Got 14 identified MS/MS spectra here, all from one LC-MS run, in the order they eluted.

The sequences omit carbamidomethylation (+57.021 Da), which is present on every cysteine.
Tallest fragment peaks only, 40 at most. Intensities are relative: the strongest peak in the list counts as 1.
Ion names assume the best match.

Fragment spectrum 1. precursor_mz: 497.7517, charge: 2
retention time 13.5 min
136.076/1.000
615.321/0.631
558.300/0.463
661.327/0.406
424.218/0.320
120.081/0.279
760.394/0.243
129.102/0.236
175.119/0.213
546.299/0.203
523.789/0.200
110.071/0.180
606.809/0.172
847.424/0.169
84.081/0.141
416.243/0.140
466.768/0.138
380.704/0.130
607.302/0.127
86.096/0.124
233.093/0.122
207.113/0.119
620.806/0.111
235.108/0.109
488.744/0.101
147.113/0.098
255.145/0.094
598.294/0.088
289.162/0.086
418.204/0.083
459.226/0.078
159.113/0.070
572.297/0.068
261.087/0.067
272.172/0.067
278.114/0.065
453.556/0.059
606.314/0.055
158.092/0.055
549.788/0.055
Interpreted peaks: K-NH3 immonium (84.081), F immonium (120.081), y1-NH3 (158.092), y1 (175.119), a2 (207.113), b2 (235.108), y2 (289.162), y6++ (380.704), y3 (418.204), y7++ (424.218), p-H2O++ (488.744), y4 (546.299), y5 (661.327), y6 (760.394), y7 (847.424)
Candidate sequences:
1. FSVDKENR, probability 99%
Mass error: +0.9 ppm | Source protein: Glycoprotein (TGME49_214790, A0A125YXQ7) | Residues: 261-268 | Order taken from the database: none

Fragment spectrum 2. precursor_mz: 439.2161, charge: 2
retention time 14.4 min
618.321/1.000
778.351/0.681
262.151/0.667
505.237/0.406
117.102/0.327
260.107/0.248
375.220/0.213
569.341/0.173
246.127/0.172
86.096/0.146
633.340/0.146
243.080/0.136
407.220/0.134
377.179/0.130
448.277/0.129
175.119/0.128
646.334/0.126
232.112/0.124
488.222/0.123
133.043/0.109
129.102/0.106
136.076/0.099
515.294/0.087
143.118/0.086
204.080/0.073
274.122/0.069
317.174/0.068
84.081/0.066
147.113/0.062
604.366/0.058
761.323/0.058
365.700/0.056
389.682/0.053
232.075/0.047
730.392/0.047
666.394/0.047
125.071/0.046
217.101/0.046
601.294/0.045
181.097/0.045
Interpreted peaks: L/I immonium (86.096), C(cam) immonium (133.043), y1 (175.119), a2 (232.112), int(CL-CO) (246.127), b2 (260.107), y2 (262.151), int(CL) (274.122), y3 (377.179), y6++ (389.682), y4 (505.237), y5-NH3 (601.294), y5 (618.321), y6-NH3 (761.323), y6 (778.351)
Candidate sequences:
1. VCLQDSR, probability 90%
Mass error: +6.0 ppm | Source protein: Sm protein B (TGME49_300280, A0A125YHJ7) | Residues: 18-24 | Order taken from the database: none

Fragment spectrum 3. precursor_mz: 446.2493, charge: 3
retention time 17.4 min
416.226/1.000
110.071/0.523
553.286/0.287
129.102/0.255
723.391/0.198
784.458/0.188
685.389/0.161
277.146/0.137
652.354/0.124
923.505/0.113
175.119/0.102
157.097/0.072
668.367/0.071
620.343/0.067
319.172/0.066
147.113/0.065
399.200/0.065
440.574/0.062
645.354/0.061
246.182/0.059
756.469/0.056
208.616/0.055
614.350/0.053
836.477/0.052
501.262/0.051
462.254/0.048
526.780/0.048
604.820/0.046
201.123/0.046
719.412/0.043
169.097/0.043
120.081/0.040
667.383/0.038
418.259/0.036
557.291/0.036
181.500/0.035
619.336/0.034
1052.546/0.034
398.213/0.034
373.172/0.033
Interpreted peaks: H immonium (110.071), int(GV-CO) (129.102), int(GV) (157.097), b2-NH3 (169.097), y1 (175.119), int(SL) (201.123), y4++ (208.616), y5++ (277.146), y3 (319.172), int(GVES) (373.172), y4-H2O (398.213), y4-NH3 (399.200), y4 (416.226), p-NH3+++ (440.574), y9++ (462.254), b5 (501.262), y10++ (526.780), y5 (553.286), y12++ (604.820), b6 (614.350), y6 (652.354), b7-H2O (667.383), b7-NH3 (668.367), b7 (685.389), y7 (723.391), b8 (784.458), y8 (836.477), y9 (923.505), y10 (1052.546)
Candidate sequences:
1. KGVESLAVHPSGR, probability 99%
Mass error: +0.1 ppm | Source protein: WD domain, G-beta repeat-containing protein (TGME49_240850, A0A125YLA2) | Residues: 175-187 | Order taken from the database: G2-V3, S11-G12

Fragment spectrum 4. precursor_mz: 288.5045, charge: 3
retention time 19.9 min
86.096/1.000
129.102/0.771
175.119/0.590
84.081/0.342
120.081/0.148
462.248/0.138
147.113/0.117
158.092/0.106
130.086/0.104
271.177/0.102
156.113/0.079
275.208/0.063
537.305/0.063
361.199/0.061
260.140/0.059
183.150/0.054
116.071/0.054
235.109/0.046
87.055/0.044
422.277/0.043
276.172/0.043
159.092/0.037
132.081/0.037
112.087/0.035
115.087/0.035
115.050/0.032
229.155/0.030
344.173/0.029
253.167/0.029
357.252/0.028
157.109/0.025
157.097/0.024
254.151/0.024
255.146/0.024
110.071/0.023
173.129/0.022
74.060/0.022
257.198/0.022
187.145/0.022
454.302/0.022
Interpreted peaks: y1++ (74.060), K-NH3 immonium (84.081), L/I immonium (86.096), F immonium (120.081), y1-H2O (129.102), y1-NH3 (130.086), y1 (147.113), y2-H2O (257.198), y2 (275.208), y3 (422.277), y4 (537.305)
Candidate sequences:
1. LGGVDFKK, probability 95%
Mass error: +0.5 ppm | Source protein: serine--tRNA ligase (TGME49_251690, A0A125YTP8) | Residues: 159-166 | Order taken from the database: L1-V4

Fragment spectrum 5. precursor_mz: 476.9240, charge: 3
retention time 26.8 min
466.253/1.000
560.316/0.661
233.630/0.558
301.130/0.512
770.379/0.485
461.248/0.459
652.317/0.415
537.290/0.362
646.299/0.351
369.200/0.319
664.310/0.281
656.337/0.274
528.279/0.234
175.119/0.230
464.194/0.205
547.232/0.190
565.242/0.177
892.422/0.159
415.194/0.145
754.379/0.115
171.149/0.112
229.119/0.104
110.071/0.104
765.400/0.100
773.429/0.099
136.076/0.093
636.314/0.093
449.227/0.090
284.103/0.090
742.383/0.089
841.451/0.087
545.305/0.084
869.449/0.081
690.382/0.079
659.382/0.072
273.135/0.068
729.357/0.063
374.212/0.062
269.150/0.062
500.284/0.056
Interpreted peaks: y1 (175.119), y3 (374.212), b3 (415.194), y4 (461.248), a4 (500.284), b4 (528.279), y5 (560.316), b5 (656.337), y6 (659.382), a6 (742.383), b6 (770.379), y7 (773.429), a7 (841.451), b7 (869.449)
Candidate sequences:
1. REELQNVVSAQR, probability 99%
Mass error: +1.5 ppm | Source protein: 60S ribosomal protein L36 (RPL36, A0A125YHS3) | Residues: 87-98 | Order taken from the database: R1-E3, A10-Q11
Apparently also in the isolation window: YHYTVIDAPGHR, charge 3, m/z 476.91; its peaks: b2 (301.130), y3 (369.200), b3 (464.194), y4 (466.253), y5 (537.290), b4 (565.242), y6 (652.317), b5 (664.310), y7 (765.400), b7 (892.422)

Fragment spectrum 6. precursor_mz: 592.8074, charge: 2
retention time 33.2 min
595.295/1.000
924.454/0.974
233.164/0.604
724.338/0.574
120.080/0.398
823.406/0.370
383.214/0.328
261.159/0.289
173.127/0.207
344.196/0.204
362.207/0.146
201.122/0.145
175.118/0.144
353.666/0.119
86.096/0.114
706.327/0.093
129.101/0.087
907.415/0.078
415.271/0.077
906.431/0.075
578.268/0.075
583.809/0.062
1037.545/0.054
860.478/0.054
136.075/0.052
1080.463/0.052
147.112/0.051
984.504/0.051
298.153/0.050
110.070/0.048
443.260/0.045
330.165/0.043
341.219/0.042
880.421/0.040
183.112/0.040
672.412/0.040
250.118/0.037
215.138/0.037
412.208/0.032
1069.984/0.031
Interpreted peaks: L/I immonium (86.096), H immonium (110.070), F immonium (120.080), int(TV-CO) (173.127), y1 (175.118), int(TV-H2O) (183.112), int(TV) (201.122), int(LT) (215.138), a2 (233.164), b2 (261.159), y5++ (298.153), int(TVE) (330.165), b3-H2O (344.196), y6-H2O++ (353.666), b3 (362.207), y3 (383.214), y7++ (412.208), b4-H2O (443.260), y5-NH3 (578.268), p-H2O++ (583.809), y5 (595.295), y6-H2O (706.327), y6 (724.338), y7 (823.406), y8-H2O (906.431), y8-NH3 (907.415), y8 (924.454), y9 (1037.545)
Candidate sequences:
1. FLTVEPDAHR, probability 99%
Mass error: +1.4 ppm | Source protein: Uncharacterized protein (TGME49_286600, S8FBH9) | Residues: 218-227 | Order taken from the database: P6-D7, A8-H9

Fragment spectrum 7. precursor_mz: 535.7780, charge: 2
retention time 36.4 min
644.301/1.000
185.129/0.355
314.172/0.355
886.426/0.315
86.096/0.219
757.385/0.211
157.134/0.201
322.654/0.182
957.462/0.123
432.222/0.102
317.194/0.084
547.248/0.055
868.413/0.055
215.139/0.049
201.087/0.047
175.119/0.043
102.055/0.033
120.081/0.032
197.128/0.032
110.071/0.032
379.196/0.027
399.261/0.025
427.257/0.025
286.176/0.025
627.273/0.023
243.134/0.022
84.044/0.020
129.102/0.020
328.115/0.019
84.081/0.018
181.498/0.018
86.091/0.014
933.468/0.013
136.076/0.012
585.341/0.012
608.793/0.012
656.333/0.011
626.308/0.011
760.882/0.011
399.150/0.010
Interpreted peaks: E-H2O immonium (84.044), L/I immonium (86.096), E immonium (102.055), a2 (157.134), y1 (175.119), b2 (185.129), int(AE) (201.087), int(EL-CO) (215.139), int(EL) (243.134), a3 (286.176), b3 (314.172), y3 (317.194), y6++ (322.654), int(PDD) (328.115), y7++ (379.196), int(PDDA) (399.150), a4 (399.261), b4 (427.257), y4 (432.222), y5 (547.248), y6-NH3 (627.273), y6 (644.301), y7 (757.385), y8-H2O (868.413), y8 (886.426), y9 (957.462)
Candidate sequences:
1. LAELPDDAAR, probability 99%
Mass error: +1.0 ppm | Source protein: Obg-like ATPase 1 (TGME49_214350, A0A125YQA6) | Residues: 270-279 | Order taken from the database: none

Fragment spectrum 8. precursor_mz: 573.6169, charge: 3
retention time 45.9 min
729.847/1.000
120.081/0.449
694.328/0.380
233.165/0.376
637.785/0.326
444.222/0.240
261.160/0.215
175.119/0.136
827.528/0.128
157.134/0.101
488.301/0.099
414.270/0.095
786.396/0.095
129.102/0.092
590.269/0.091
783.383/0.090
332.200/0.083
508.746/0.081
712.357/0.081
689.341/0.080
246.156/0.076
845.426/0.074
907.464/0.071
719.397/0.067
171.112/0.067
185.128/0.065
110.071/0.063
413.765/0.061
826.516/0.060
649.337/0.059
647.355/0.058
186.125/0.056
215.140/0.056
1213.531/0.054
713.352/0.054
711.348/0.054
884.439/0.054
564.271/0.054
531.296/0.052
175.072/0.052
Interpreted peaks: F immonium (120.081), int(LA-CO) (157.134), y1 (175.119), int(LA) (185.128), a2 (233.165), y2 (246.156), b2 (261.160), b3 (332.200), y8++ (444.222), y9++ (508.746), y4 (531.296), y11++ (637.785), y12++ (694.328), y13++ (729.847), y14++ (786.396)
Candidate sequences:
1. FLALEEEPSGDREAR, probability 99%
Mass error: +1.0 ppm | Source protein: Putative amino acid transporter AAT1 (AAT1, S8G5X3) | Residues: 576-590 | Order taken from the database: P8-D11, R12-E13

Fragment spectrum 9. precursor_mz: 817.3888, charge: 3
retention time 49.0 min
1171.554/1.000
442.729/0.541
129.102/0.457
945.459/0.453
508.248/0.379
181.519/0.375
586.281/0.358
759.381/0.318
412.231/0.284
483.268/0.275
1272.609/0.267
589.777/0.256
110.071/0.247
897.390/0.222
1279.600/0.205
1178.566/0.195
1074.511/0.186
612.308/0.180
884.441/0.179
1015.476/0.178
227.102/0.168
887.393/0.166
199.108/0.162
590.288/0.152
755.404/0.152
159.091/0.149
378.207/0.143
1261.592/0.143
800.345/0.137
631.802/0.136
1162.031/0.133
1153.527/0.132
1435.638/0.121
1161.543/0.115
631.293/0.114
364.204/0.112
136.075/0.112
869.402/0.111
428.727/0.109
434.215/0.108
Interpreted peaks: H immonium (110.071), y1-H2O (129.102), Y immonium (136.075), W immonium (159.091), b2-NH3 (199.108), int(PE) (227.102), b7++ (378.207), y3 (412.231), b8-NH3++ (434.215), b8++ (442.729), y4 (483.268), b9++ (508.248), y9++ (586.281), b10++ (589.777), y5 (612.308), b11-H2O++ (631.293), b7 (755.404), y6 (759.381), b8 (884.441), y7 (945.459), b9 (1015.476), y8 (1074.511), y9-H2O (1153.527), y19++ (1161.543), y9 (1171.554), b10 (1178.566), b11-H2O (1261.592), y10 (1272.609), b11 (1279.600)
Candidate sequences:
1. KSTVTTHEMYTPEWFEAHQK, probability 99%
Mass error: +3.0 ppm | Source protein: Alveolin domain containing intermediate filament IMC1 (ALV1, A0A125YFV7) | Residues: 516-535 | Order taken from the database: S2-H7, H18-K20

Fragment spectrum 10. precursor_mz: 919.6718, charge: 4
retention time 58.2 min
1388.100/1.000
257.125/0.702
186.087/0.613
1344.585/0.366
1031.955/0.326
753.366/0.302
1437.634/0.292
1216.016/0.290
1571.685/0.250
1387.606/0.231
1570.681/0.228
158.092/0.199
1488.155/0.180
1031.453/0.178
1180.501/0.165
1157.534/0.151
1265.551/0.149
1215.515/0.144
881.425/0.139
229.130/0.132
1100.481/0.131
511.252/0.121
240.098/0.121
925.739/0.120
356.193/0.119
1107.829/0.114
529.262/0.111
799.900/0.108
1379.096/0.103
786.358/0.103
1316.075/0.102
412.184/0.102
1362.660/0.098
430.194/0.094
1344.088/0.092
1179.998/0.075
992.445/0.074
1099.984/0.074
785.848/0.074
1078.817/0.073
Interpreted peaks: a2 (158.092), b2 (186.087), a3 (229.130), b3-NH3 (240.098), b3 (257.125), b4 (356.193), int(EQPG) (412.184), y6 (753.366), y13++ (785.848), b9-NH3 (786.358), y7 (881.425), y17++ (1031.453), y17++ iso1 (1031.955), y18++ (1099.984), y18++ iso1 (1100.481), y9 (1157.534), y19++ (1179.998), y19++ iso1 (1180.501), y20++ (1215.515), y20++ iso1 (1216.016), y23++ (1344.088), y24-NH3++ (1379.096), y24++ (1387.606), y13 (1570.681), y13 iso1 (1571.685)
Candidate sequences:
1. NAAVSGTTTVSGTVACHPQEHPNSDFEQPGNFYR, probability 90%
Mass error: +3.7 ppm | Source protein: Peroxisomal catalase (Q9XZD5) | Residues: 408-441 | Order taken from the database: N1-A2, S5-V10, G12-V14, P18-H21, P22-D25, F26-E27, P29-R34

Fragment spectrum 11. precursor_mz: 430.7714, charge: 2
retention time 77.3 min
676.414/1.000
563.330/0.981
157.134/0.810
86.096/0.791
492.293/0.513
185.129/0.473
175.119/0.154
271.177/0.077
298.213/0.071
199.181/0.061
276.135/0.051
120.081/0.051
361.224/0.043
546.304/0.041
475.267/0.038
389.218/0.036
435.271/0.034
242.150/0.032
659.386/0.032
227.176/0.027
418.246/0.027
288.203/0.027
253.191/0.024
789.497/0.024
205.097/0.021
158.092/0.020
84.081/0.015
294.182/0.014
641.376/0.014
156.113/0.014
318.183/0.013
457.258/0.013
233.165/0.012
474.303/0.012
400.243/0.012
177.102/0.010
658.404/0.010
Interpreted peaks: L/I immonium (86.096), F immonium (120.081), a2 (157.134), y1-NH3 (158.092), y1 (175.119), int(GF-CO) (177.102), b2 (185.129), int(LL-CO) (199.181), int(GF) (205.097), int(LL) (227.176), int(LAG) (242.150), y2-NH3 (271.177), int(AGF) (276.135), y2 (288.203), b3 (298.213), int(GFL) (318.183), int(LAGF) (389.218), y3-NH3 (418.246), y3 (435.271), y4-NH3 (475.267), y4 (492.293), y5-NH3 (546.304), y5 (563.330), y6-NH3 (659.386), y6 (676.414), y7 (789.497)
Candidate sequences:
1. ALLAGFLR, probability 99%
Mass error: +0.3 ppm | Order taken from the database: none

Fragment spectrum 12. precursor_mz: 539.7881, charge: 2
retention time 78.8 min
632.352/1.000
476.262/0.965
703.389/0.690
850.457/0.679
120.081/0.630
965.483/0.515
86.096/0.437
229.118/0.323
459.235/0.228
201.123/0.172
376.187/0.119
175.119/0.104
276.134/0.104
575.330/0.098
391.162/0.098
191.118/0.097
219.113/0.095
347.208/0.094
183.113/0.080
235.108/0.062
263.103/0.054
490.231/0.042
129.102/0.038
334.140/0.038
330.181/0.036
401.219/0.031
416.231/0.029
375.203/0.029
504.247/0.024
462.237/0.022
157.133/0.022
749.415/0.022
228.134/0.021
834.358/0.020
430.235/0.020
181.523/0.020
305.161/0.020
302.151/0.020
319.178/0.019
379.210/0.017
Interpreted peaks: L/I immonium (86.096), F immonium (120.081), y1 (175.119), int(FA-CO) (191.118), a2 (201.123), int(FA) (219.113), int(AGV) (228.134), b2 (229.118), int(DF-CO) (235.108), int(DF) (263.103), int(FAG) (276.134), int(PGF) (302.151), y2-NH3 (305.161), int(DFA) (334.140), int(FAGV) (375.203), b3 (376.187), y3 (379.210), int(DFAG) (391.162), int(VPGF) (401.219), y4-NH3 (459.235), y4 (476.262), b5 (504.247), y5 (575.330), y6 (632.352), y7 (703.389), y8 (850.457), y9 (965.483)
Candidate sequences:
1. IDFAGVPGFR, probability 99%
Mass error: +0.8 ppm | Source protein: Glucose-6-phosphate 1-dehydrogenase (TGME49_294200, A0A125YWK7) | Residues: 403-412 | Order taken from the database: G8-F9

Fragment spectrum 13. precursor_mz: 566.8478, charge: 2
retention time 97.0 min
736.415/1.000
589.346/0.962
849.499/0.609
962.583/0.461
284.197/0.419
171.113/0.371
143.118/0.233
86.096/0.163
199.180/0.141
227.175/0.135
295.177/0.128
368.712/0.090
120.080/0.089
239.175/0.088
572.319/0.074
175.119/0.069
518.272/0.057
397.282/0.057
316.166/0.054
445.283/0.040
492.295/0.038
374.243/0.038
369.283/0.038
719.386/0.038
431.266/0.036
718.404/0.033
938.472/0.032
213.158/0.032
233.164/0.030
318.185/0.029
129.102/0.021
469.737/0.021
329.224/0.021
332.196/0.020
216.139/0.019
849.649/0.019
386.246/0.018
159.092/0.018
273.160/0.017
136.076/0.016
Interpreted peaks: L/I immonium (86.096), F immonium (120.080), a2 (143.118), b2 (171.113), y1 (175.119), int(LL-CO) (199.180), int(VL) (213.158), int(LL) (227.175), b3 (284.197), y5++ (295.177), int(FPA) (316.166), y6++ (368.712), int(LLF) (374.243), b4 (397.282), y4 (492.295), y5-NH3 (572.319), y5 (589.346), y6-NH3 (719.386), y6 (736.415), y7 (849.499), y8 (962.583)
Candidate sequences:
1. AVLLFPAFVR, probability 99%
Mass error: +0.5 ppm | Source protein: Transcriptional repressor TCF25 (TGME49_290240, S8G8F1) | Residues: 538-547 | Order taken from the database: A1-V2, A7-V9

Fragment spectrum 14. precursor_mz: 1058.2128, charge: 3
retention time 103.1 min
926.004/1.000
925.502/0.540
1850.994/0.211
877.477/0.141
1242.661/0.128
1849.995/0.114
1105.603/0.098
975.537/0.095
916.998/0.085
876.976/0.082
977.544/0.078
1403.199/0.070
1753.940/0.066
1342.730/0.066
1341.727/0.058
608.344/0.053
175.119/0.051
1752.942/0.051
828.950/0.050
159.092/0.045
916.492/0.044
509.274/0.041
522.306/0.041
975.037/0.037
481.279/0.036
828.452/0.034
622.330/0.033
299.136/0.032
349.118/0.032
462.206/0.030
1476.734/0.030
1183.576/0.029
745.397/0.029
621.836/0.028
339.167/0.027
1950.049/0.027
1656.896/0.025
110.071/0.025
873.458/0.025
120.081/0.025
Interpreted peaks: H immonium (110.071), F immonium (120.081), W immonium (159.092), y1 (175.119), int(PGSG) (299.136), int(PPGS) (339.167), int(SNM[Oxidation]) (349.118), int(SNM[Oxidation]L) (462.206), int(PPGSGI) (509.274), y4 (522.306), y10++ (621.836), y15++ (828.452), y15++ iso1 (828.950), y16++ (876.976), y16++ iso1 (877.477), y17-H2O++ (916.492), y17-H2O++ iso1 (916.998), y17++ (925.502), y17++ iso1 (926.004), y18++ (975.037), y8 (977.544), y9 (1105.603), y10 (1242.661), y11 (1341.727), y11 iso1 (1342.730), y16 (1752.942), y16 iso1 (1753.940), y17 (1849.995), y17 iso1 (1850.994)
Candidate sequences:
1. WGSTAFSNM[Oxidation]LIVPPGSGIVHQVNLEYLAR, probability 90%
Mass error: -0.3 ppm | Source protein: aconitate hydratase (TGME49_226730, A0A125YJV5) | Residues: 314-342 | Order taken from the database: W1-I11, G15-I18, V22-E25, Y26-A28

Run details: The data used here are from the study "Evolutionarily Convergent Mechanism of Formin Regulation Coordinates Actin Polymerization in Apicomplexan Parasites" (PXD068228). The biological source of the sample is Toxoplasma gondii ME49. Digestion: trypsin. Instrument | Orbitrap Eclipse.